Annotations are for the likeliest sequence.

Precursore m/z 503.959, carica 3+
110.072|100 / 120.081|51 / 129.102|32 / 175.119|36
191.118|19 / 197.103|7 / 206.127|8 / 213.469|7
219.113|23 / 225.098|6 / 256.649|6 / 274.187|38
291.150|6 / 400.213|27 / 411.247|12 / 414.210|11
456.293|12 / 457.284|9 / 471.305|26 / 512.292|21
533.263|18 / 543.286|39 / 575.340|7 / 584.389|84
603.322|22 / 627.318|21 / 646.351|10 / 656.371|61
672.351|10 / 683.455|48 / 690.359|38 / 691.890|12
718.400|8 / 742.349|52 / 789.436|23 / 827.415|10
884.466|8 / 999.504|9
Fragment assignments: 110.072 H immonium, 120.081 F immonium, 129.102 y1-H2O+, 197.103 b2-NH3+, 225.098 int(SH), 414.210 b7++, 471.305 y4+, 575.340 y10++, 584.389 y5+, 603.322 b5+, 672.351 b6-H2O+, 683.455 y6+, 690.359 b6+, 718.400 y12-NH3++, 827.415 b7+
ID: GRFIESHVLARPK
ID confidence: 0.99
PTMs: none; Matched intensity: 49%; Bonds covered: 6 of 12; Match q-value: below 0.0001; Measured neutral mass: 1508.855 Da; Order taken from the database: G1-F3, I4-E5, A10-K13
Probable second peptide in the scan: GTRVELLDDTHVR (3+, m/z 504.27): 175.119 y1+, 274.187 y2+, 411.247 y3+, 512.292 y4+, 543.286 b5+, 627.318 y5+, 656.371 b6+, 742.349 y6+, 999.504 b9+

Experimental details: The sample was taken from Microbacterium sp. Conditions of this sample: strain: Viu2A. The peptides come from proteins digested with trypsin. The measurements were made on Q Exactive HF.